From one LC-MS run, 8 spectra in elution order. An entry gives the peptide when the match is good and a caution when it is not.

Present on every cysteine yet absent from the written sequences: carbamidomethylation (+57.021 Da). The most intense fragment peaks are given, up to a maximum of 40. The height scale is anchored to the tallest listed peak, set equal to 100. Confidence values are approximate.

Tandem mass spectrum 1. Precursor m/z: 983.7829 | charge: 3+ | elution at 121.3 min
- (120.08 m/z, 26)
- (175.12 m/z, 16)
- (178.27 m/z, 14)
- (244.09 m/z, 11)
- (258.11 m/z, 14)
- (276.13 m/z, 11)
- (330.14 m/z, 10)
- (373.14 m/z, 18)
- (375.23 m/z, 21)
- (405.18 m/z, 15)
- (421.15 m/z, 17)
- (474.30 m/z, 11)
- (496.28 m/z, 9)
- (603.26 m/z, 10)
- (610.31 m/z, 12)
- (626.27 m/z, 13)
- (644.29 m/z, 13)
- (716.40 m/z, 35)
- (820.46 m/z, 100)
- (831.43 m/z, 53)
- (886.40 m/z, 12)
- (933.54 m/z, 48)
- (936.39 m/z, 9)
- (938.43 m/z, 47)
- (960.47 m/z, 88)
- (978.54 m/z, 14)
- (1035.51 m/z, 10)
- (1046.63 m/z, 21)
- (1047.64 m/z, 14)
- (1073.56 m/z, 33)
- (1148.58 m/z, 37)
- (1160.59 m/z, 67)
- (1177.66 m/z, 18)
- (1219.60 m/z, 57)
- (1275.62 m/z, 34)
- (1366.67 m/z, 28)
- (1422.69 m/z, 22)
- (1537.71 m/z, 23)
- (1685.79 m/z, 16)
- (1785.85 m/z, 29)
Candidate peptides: {"QDEIGTPYCVTFDFDSLEDNQVTVR with an M+1 precursor": "high"}
What each peak is:
- (120.08 m/z, 26) "F immonium"
- (175.12 m/z, 16) "y1"
- (178.27 m/z, 14) "unassigned"
- (244.09 m/z, 11) "b2"
- (258.11 m/z, 14) "unassigned"
- (276.13 m/z, 11) "unassigned"
- (330.14 m/z, 10) "unassigned"
- (373.14 m/z, 18) "b3"
- (375.23 m/z, 21) "y3"
- (405.18 m/z, 15) "unassigned"
- (421.15 m/z, 17) "PYC internal"
- (474.30 m/z, 11) "y4"
- (496.28 m/z, 9) "unassigned"
- (603.26 m/z, 10) "unassigned"
- (610.31 m/z, 12) "unassigned"
- (626.27 m/z, 13) "b6-H2O"
- (644.29 m/z, 13) "b6"
- (716.40 m/z, 35) "y6"
- (820.46 m/z, 100) "unassigned"
- (831.43 m/z, 53) "y7"
- (886.40 m/z, 12) "b8-H2O"
- (933.54 m/z, 48) "unassigned"
- (936.39 m/z, 9) "unassigned"
- (938.43 m/z, 47) "unassigned"
- (960.47 m/z, 88) "y8"
- (978.54 m/z, 14) "unassigned"
- (1035.51 m/z, 10) "unassigned"
- (1046.63 m/z, 21) "unassigned"
- (1047.64 m/z, 14) "unassigned"
- (1073.56 m/z, 33) "y9"
- (1148.58 m/z, 37) "unassigned"
- (1160.59 m/z, 67) "y10"
- (1177.66 m/z, 18) "unassigned"
- (1219.60 m/z, 57) "unassigned"
- (1275.62 m/z, 34) "y11"
- (1366.67 m/z, 28) "unassigned"
- (1422.69 m/z, 22) "y12"
- (1537.71 m/z, 23) "y13"
- (1685.79 m/z, 16) "unassigned"
- (1785.85 m/z, 29) "unassigned"

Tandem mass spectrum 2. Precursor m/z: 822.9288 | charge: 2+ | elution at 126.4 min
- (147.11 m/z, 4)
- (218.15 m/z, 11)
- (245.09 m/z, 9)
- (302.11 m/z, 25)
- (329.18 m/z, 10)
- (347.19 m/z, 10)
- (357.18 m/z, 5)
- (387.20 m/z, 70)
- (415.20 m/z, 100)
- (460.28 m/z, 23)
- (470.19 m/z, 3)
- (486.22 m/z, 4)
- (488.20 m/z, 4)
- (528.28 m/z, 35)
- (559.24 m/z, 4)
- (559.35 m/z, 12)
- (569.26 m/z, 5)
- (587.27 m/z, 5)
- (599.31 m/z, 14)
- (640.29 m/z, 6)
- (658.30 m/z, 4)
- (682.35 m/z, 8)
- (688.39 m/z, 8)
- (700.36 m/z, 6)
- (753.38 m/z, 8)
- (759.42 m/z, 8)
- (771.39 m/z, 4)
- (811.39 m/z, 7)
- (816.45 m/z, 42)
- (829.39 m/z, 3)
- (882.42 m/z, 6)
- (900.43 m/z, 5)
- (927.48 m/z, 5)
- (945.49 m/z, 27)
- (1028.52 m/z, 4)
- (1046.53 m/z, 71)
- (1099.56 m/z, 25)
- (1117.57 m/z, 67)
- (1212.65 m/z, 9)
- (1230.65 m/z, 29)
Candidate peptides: {"FN(-nh3)GILATEGAEVLEAK": "medium"}
What each peak is:
- (147.11 m/z, 4) "y1"
- (218.15 m/z, 11) "y2"
- (245.09 m/z, 9) "b2"
- (302.11 m/z, 25) "b3"
- (329.18 m/z, 10) "y3-H2O"
- (347.19 m/z, 10) "y3"
- (357.18 m/z, 5) "GAEV internal"
- (387.20 m/z, 70) "a4"
- (415.20 m/z, 100) "b4"
- (460.28 m/z, 23) "y4"
- (470.19 m/z, 3) "unassigned"
- (486.22 m/z, 4) "unassigned"
- (488.20 m/z, 4) "unassigned"
- (528.28 m/z, 35) "b5"
- (559.24 m/z, 4) "unassigned"
- (559.35 m/z, 12) "y5"
- (569.26 m/z, 5) "unassigned"
- (587.27 m/z, 5) "unassigned"
- (599.31 m/z, 14) "b6"
- (640.29 m/z, 6) "unassigned"
- (658.30 m/z, 4) "unassigned"
- (682.35 m/z, 8) "unassigned"
- (688.39 m/z, 8) "y6"
- (700.36 m/z, 6) "unassigned"
- (753.38 m/z, 8) "unassigned"
- (759.42 m/z, 8) "y7"
- (771.39 m/z, 4) "unassigned"
- (811.39 m/z, 7) "b8-H2O"
- (816.45 m/z, 42) "y8"
- (829.39 m/z, 3) "unassigned"
- (882.42 m/z, 6) "unassigned"
- (900.43 m/z, 5) "unassigned"
- (927.48 m/z, 5) "y9-H2O"
- (945.49 m/z, 27) "y9"
- (1028.52 m/z, 4) "y10-H2O"
- (1046.53 m/z, 71) "y10"
- (1099.56 m/z, 25) "y11-H2O"
- (1117.57 m/z, 67) "y11"
- (1212.65 m/z, 9) "y12-H2O"
- (1230.65 m/z, 29) "y12"

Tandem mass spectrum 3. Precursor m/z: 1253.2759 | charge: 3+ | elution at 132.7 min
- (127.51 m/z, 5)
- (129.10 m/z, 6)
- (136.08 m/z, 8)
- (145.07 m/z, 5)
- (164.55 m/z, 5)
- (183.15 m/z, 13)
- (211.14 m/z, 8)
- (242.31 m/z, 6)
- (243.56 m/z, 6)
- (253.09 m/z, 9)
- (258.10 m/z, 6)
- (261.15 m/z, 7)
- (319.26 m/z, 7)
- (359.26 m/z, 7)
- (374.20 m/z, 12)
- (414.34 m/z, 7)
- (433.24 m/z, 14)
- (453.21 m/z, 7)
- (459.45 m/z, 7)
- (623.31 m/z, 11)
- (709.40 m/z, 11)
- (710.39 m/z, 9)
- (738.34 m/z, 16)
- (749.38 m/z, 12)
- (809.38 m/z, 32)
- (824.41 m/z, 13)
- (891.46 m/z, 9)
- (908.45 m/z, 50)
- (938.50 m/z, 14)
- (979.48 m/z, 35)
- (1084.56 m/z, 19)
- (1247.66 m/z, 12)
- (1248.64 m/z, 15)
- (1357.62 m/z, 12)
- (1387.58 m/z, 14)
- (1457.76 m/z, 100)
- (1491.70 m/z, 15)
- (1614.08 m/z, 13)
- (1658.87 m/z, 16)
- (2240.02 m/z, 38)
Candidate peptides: {"HDSIGIDAVAM(ox)CVNDILTTGAEPLYFLDYIATNK with an M+1 precursor": "medium", "HDSIGIDAVAM(ox)CVN(deam)DILTTGAEPLYFLDYIATNK": "very low"}
What each peak is (top candidate):
- (127.51 m/z, 5) "unassigned"
- (129.10 m/z, 6) "y1-H2O"
- (136.08 m/z, 8) "Y immonium"
- (145.07 m/z, 5) "unassigned"
- (164.55 m/z, 5) "unassigned"
- (183.15 m/z, 13) "PL-CO internal"
- (211.14 m/z, 8) "PL internal"
- (242.31 m/z, 6) "unassigned"
- (243.56 m/z, 6) "unassigned"
- (253.09 m/z, 9) "b2"
- (258.10 m/z, 6) "unassigned"
- (261.15 m/z, 7) "y2"
- (319.26 m/z, 7) "unassigned"
- (359.26 m/z, 7) "unassigned"
- (374.20 m/z, 12) "unassigned"
- (414.34 m/z, 7) "unassigned"
- (433.24 m/z, 14) "y4"
- (453.21 m/z, 7) "b4"
- (459.45 m/z, 7) "unassigned"
- (623.31 m/z, 11) "b6"
- (709.40 m/z, 11) "y6"
- (710.39 m/z, 9) "unassigned"
- (738.34 m/z, 16) "b7"
- (749.38 m/z, 12) "PLYFLD internal"
- (809.38 m/z, 32) "b8"
- (824.41 m/z, 13) "y7"
- (891.46 m/z, 9) "unassigned"
- (908.45 m/z, 50) "b9"
- (938.50 m/z, 14) "unassigned"
- (979.48 m/z, 35) "b10"
- (1084.56 m/z, 19) "y9"
- (1247.66 m/z, 12) "unassigned"
- (1248.64 m/z, 15) "unassigned"
- (1357.62 m/z, 12) "unassigned"
- (1387.58 m/z, 14) "unassigned"
- (1457.76 m/z, 100) "y12"
- (1491.70 m/z, 15) "unassigned"
- (1614.08 m/z, 13) "unassigned"
- (1658.87 m/z, 16) "unassigned"
- (2240.02 m/z, 38) "unassigned"

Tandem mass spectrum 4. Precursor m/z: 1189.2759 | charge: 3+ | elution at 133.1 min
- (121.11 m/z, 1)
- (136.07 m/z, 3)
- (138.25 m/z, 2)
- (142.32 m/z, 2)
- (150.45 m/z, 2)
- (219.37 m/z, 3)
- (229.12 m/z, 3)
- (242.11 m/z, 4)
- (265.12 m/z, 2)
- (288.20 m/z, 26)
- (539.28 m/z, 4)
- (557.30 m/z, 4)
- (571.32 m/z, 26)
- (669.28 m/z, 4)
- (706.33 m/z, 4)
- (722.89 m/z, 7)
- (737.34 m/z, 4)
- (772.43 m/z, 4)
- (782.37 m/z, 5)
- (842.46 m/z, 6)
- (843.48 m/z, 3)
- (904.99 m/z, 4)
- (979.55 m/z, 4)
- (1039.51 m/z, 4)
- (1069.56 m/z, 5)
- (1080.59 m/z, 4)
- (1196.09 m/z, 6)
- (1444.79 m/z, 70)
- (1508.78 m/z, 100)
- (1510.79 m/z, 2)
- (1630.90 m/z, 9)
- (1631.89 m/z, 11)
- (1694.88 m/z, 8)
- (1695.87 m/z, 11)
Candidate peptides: {"ATSYYTLAESLGAVESLISVPALM(ox)THASIPADIR with an M+2 precursor": "low"}
What each peak is:
- (121.11 m/z, 1) "unassigned"
- (136.07 m/z, 3) "Y immonium"
- (138.25 m/z, 2) "unassigned"
- (142.32 m/z, 2) "unassigned"
- (150.45 m/z, 2) "unassigned"
- (219.37 m/z, 3) "unassigned"
- (229.12 m/z, 3) "VE internal"
- (242.11 m/z, 4) "b3-H2O"
- (265.12 m/z, 2) "YT internal"
- (288.20 m/z, 26) "y2"
- (539.28 m/z, 4) "unassigned"
- (557.30 m/z, 4) "unassigned"
- (571.32 m/z, 26) "y5"
- (669.28 m/z, 4) "b6-H2O"
- (706.33 m/z, 4) "unassigned"
- (722.89 m/z, 7) "unassigned"
- (737.34 m/z, 4) "unassigned"
- (772.43 m/z, 4) "unassigned"
- (782.37 m/z, 5) "b7-H2O"
- (842.46 m/z, 6) "y8"
- (843.48 m/z, 3) "unassigned"
- (904.99 m/z, 4) "unassigned"
- (979.55 m/z, 4) "y9"
- (1039.51 m/z, 4) "unassigned"
- (1069.56 m/z, 5) "unassigned"
- (1080.59 m/z, 4) "y10"
- (1196.09 m/z, 6) "unassigned"
- (1444.79 m/z, 70) "y14-CH4SO"
- (1508.78 m/z, 100) "y14"
- (1510.79 m/z, 2) "unassigned"
- (1630.90 m/z, 9) "unassigned"
- (1631.89 m/z, 11) "unassigned"
- (1694.88 m/z, 8) "y16"
- (1695.87 m/z, 11) "y16 iso1"

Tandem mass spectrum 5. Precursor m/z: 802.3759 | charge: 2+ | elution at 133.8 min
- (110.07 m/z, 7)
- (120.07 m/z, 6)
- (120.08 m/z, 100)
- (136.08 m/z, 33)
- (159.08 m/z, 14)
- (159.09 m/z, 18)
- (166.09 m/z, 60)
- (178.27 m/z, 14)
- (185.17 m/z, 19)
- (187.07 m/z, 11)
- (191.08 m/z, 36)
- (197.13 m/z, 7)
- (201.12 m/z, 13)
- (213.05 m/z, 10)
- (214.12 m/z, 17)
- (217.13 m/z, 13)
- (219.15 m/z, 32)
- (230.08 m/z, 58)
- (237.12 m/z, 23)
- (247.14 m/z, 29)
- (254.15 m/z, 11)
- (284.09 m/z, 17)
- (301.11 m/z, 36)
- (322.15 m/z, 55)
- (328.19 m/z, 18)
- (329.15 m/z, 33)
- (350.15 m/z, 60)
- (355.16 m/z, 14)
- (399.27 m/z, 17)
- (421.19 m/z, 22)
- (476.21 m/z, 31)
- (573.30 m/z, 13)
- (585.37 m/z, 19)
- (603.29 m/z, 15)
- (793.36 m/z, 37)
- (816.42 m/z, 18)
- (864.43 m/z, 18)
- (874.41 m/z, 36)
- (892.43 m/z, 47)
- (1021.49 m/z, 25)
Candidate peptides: {"YWASLGDVFVNDAF": "fairly high"}
What each peak is:
- (110.07 m/z, 7) "unassigned"
- (120.07 m/z, 6) "unassigned"
- (120.08 m/z, 100) "F immonium"
- (136.08 m/z, 33) "Y immonium"
- (159.08 m/z, 14) "AS internal"
- (159.09 m/z, 18) "W immonium"
- (166.09 m/z, 60) "y1"
- (178.27 m/z, 14) "unassigned"
- (185.17 m/z, 19) "unassigned"
- (187.07 m/z, 11) "DA internal"
- (191.08 m/z, 36) "unassigned"
- (197.13 m/z, 7) "unassigned"
- (201.12 m/z, 13) "SL internal"
- (213.05 m/z, 10) "unassigned"
- (214.12 m/z, 17) "VN internal"
- (217.13 m/z, 13) "unassigned"
- (219.15 m/z, 32) "VF-CO internal"
- (230.08 m/z, 58) "ND internal"
- (237.12 m/z, 23) "y2"
- (247.14 m/z, 29) "VF internal"
- (254.15 m/z, 11) "unassigned"
- (284.09 m/z, 17) "unassigned"
- (301.11 m/z, 36) "NDA internal"
- (322.15 m/z, 55) "a2"
- (328.19 m/z, 18) "unassigned"
- (329.15 m/z, 33) "VND internal"
- (350.15 m/z, 60) "b2"
- (355.16 m/z, 14) "unassigned"
- (399.27 m/z, 17) "unassigned"
- (421.19 m/z, 22) "b3"
- (476.21 m/z, 31) "FVND internal"
- (573.30 m/z, 13) "unassigned"
- (585.37 m/z, 19) "unassigned"
- (603.29 m/z, 15) "b5-H2O"
- (793.36 m/z, 37) "b7"
- (816.42 m/z, 18) "unassigned"
- (864.43 m/z, 18) "a8"
- (874.41 m/z, 36) "b8-H2O"
- (892.43 m/z, 47) "b8"
- (1021.49 m/z, 25) "b9-H2O"

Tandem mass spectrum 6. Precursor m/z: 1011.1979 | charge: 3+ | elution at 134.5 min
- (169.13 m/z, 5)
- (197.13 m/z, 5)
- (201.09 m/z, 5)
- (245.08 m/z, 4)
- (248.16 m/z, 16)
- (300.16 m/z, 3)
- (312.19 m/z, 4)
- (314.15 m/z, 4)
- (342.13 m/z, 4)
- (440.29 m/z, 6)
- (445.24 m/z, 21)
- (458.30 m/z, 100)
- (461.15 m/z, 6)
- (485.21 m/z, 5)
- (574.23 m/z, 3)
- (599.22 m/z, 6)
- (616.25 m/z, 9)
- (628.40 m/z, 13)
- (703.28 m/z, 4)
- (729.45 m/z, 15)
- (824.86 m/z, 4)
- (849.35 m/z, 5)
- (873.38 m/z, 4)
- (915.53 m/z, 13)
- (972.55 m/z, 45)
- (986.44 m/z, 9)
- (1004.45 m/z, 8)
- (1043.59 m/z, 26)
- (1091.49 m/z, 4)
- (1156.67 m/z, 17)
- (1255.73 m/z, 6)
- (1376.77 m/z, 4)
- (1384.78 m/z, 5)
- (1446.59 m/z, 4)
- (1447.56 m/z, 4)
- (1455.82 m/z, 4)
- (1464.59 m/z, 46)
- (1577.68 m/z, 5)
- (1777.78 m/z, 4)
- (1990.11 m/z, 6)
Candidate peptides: none found

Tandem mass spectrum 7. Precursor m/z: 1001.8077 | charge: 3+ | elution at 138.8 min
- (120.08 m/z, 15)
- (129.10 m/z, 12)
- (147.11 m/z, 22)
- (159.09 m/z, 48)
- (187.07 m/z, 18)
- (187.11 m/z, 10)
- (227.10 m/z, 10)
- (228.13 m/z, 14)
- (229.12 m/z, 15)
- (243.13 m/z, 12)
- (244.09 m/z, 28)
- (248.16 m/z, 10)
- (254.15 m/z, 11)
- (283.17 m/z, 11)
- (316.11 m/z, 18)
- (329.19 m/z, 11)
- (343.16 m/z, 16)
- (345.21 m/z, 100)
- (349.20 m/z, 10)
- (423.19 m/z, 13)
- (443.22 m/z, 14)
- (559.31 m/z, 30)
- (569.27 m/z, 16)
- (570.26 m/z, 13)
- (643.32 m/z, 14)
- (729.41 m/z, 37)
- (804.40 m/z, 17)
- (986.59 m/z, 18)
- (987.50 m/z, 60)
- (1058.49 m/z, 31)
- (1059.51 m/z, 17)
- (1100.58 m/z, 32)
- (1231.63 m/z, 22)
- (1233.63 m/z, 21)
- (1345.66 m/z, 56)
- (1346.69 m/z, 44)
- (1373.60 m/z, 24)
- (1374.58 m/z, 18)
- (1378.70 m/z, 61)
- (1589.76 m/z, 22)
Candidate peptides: {"N(deam)AEPGVGFNAATNEWVNMLEEGIVDPTK": "fairly high"}
What each peak is:
- (120.08 m/z, 15) "F immonium"
- (129.10 m/z, 12) "y1-H2O"
- (147.11 m/z, 22) "y1"
- (159.09 m/z, 48) "W immonium"
- (187.07 m/z, 18) "b2"
- (187.11 m/z, 10) "unassigned"
- (227.10 m/z, 10) "EP internal"
- (228.13 m/z, 14) "unassigned"
- (229.12 m/z, 15) "unassigned"
- (243.13 m/z, 12) "LE internal"
- (244.09 m/z, 28) "NE internal"
- (248.16 m/z, 10) "y2"
- (254.15 m/z, 11) "PGV internal"
- (283.17 m/z, 11) "unassigned"
- (316.11 m/z, 18) "b3"
- (329.19 m/z, 11) "unassigned"
- (343.16 m/z, 16) "unassigned"
- (345.21 m/z, 100) "y3"
- (349.20 m/z, 10) "unassigned"
- (423.19 m/z, 13) "unassigned"
- (443.22 m/z, 14) "unassigned"
- (559.31 m/z, 30) "y5"
- (569.27 m/z, 16) "b6"
- (570.26 m/z, 13) "unassigned"
- (643.32 m/z, 14) "unassigned"
- (729.41 m/z, 37) "y7"
- (804.40 m/z, 17) "unassigned"
- (986.59 m/z, 18) "unassigned"
- (987.50 m/z, 60) "y9"
- (1058.49 m/z, 31) "unassigned"
- (1059.51 m/z, 17) "unassigned"
- (1100.58 m/z, 32) "y10"
- (1231.63 m/z, 22) "y11"
- (1233.63 m/z, 21) "unassigned"
- (1345.66 m/z, 56) "y12"
- (1346.69 m/z, 44) "unassigned"
- (1373.60 m/z, 24) "b14"
- (1374.58 m/z, 18) "unassigned"
- (1378.70 m/z, 61) "unassigned"
- (1589.76 m/z, 22) "unassigned"

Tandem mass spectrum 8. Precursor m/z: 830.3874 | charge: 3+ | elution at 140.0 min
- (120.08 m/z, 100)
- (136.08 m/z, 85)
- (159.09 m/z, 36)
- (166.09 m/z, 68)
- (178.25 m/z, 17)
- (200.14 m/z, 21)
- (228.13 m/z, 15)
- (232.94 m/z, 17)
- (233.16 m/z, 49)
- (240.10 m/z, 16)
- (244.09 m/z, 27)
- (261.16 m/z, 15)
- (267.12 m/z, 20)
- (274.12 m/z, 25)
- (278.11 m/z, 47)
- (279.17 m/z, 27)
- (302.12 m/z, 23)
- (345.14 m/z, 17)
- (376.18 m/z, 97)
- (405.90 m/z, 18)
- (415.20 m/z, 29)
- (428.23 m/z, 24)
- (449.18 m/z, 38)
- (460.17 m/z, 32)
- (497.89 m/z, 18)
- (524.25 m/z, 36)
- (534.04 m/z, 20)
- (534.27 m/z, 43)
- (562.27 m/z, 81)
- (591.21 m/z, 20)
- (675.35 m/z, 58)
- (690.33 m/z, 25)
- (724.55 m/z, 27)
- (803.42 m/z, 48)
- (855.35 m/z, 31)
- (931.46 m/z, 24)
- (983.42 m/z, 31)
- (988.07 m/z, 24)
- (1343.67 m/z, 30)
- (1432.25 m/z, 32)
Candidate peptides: {"IFDWLQQQGNIDTNEMYNIF": "fairly high"}
What each peak is:
- (120.08 m/z, 100) "F immonium"
- (136.08 m/z, 85) "Y immonium"
- (159.09 m/z, 36) "W immonium"
- (166.09 m/z, 68) "y1"
- (178.25 m/z, 17) "unassigned"
- (200.14 m/z, 21) "NI-CO internal"
- (228.13 m/z, 15) "NI internal"
- (232.94 m/z, 17) "unassigned"
- (233.16 m/z, 49) "a2"
- (240.10 m/z, 16) "unassigned"
- (244.09 m/z, 27) "NE internal"
- (261.16 m/z, 15) "b2"
- (267.12 m/z, 20) "unassigned"
- (274.12 m/z, 25) "unassigned"
- (278.11 m/z, 47) "YN internal"
- (279.17 m/z, 27) "y2"
- (302.12 m/z, 23) "unassigned"
- (345.14 m/z, 17) "unassigned"
- (376.18 m/z, 97) "b3"
- (405.90 m/z, 18) "unassigned"
- (415.20 m/z, 29) "DWL internal"
- (428.23 m/z, 24) "unassigned"
- (449.18 m/z, 38) "FDW internal"
- (460.17 m/z, 32) "DTNE internal"
- (497.89 m/z, 18) "unassigned"
- (524.25 m/z, 36) "unassigned"
- (534.04 m/z, 20) "unassigned"
- (534.27 m/z, 43) "a4"
- (562.27 m/z, 81) "b4"
- (591.21 m/z, 20) "unassigned"
- (675.35 m/z, 58) "b5"
- (690.33 m/z, 25) "unassigned"
- (724.55 m/z, 27) "unassigned"
- (803.42 m/z, 48) "unassigned"
- (855.35 m/z, 31) "unassigned"
- (931.46 m/z, 24) "b7"
- (983.42 m/z, 31) "unassigned"
- (988.07 m/z, 24) "unassigned"
- (1343.67 m/z, 30) "b11"
- (1432.25 m/z, 32) "unassigned"

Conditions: The sample was taken from Staphylococcus aureus. Protease: trypsin. Mass spectrometer: Orbitrap Fusion Lumos.